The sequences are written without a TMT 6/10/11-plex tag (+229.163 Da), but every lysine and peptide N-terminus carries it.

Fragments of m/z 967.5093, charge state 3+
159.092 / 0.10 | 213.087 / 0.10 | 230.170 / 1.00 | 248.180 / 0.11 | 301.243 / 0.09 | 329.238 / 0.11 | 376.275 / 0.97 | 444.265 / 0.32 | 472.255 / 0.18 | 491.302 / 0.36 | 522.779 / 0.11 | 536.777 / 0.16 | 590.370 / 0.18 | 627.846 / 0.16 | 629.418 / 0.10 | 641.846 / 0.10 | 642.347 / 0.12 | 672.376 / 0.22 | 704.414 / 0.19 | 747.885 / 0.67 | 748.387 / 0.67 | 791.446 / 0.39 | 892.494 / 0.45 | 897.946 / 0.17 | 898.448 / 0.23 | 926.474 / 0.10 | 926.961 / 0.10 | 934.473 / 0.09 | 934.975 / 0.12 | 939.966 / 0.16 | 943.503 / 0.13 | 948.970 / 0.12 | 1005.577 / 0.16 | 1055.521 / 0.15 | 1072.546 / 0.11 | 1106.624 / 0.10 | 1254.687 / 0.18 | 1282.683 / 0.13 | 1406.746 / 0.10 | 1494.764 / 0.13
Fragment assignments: 376.275 is y1, 491.302 is y2, 590.370 is y3, 704.414 is y4, 791.446 is y5, 892.494 is y6, 1005.577 is y7, 1106.624 is y8, 1406.746 is y10, 329.238 is b1, 444.265 is b2, 672.376 is b4, 943.503 is b6, 472.255 is b6++, 1072.546 is b7, 536.777 is b7++, 1282.683 is b9, 641.846 is b9++, 1494.764 is b11, 747.885 is b11++, 897.946 is b13++, 926.474 is b6-NH3, 301.243 is a1, 1254.687 is a9, 213.087 is PD internal, 159.092 is W immonium, 230.170 is intact tag, 642.347 is b9++ iso1, 748.387 is b11++ iso1, 898.448 is b13++ iso1
Top hit: VDLDRDEPLPDWNTLTSNVDK
P(correct): 99%
Mods: only the fixed ones
Elemental formula: C121[13C]8H204N30[15N]2O43
Calculated monoisotopic mass: 2899.4969 Da
Error: +3.2 ppm
Intensity explained: 87%
Bonds covered: 15 of 20
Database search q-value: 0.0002
Protein: FIG4 phosphoinositide 5-phosphatase (FIG4, Q9VR06)
Species: Drosophila melanogaster
Neutral mass: 2899.506 Da
Residues the ladder does not order: L3-D4, R5-D6, P8-L9, P10-D11, W12-N13

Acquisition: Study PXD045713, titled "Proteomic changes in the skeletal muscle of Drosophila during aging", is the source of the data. The sample was prepared from Drosophila melanogaster. Sample conditions: run type: fraction series; strain: w1118; material: thorax (skeletal muscle), male; mixed conditions: age 1 week and 8 weeks; fraction: 12. Digestion: trypsin. Spectra were recorded on Orbitrap Fusion using HCD fragmentation.